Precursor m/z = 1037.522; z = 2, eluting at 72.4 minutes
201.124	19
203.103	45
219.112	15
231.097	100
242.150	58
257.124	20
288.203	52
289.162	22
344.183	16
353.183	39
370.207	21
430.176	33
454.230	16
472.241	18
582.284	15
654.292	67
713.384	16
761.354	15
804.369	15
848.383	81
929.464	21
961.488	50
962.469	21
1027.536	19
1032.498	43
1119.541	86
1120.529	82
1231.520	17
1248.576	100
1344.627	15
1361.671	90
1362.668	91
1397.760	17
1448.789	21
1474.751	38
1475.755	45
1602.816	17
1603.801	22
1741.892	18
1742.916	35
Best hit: TELQQLIESAISQNTEGGR
Assignment confidence: 99%
Modified residues: none
Molecular formula: C85H144N26O34
Monoisotopic mass: 2073.0338 Da
Matched intensity: 65%
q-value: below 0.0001
Species: Leishmania mexicana
Measured neutral mass: 2073.029 Da
Peak annotations:
mz,ion
201.124,internal-IS
203.103,a2
231.097,b2
242.150,internal-LQ
257.124,internal-QQ
289.162,y3
344.183,b3
370.207,internal-LQQ
454.230,b4-H2O
472.241,b4
582.284,b5-H2O
713.384,b6
761.354,y7
848.383,y8
1032.498,y10
1119.541,y11
1248.576,y12
1344.627,y13-NH3
1361.671,y13
1362.668,y13 M+1
1474.751,y14
1475.755,y14 M+1
1602.816,y15

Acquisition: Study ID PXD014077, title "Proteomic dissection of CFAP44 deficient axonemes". organism=Leishmania mexicana MHOM/GT/2001/U1103. Experimental condition: strain: MHOM/GT/2001/U1103 Cas9 T7; material: flagellar skeletons (axonemes) of promastigotes; genotype: parental (Cas9 T7); extract: detergent- and salt-insoluble flagellar skeleton fraction. Proteins were subjected to digestion with trypsin. Which instrument and fragmentation? Q Exactive and HCD.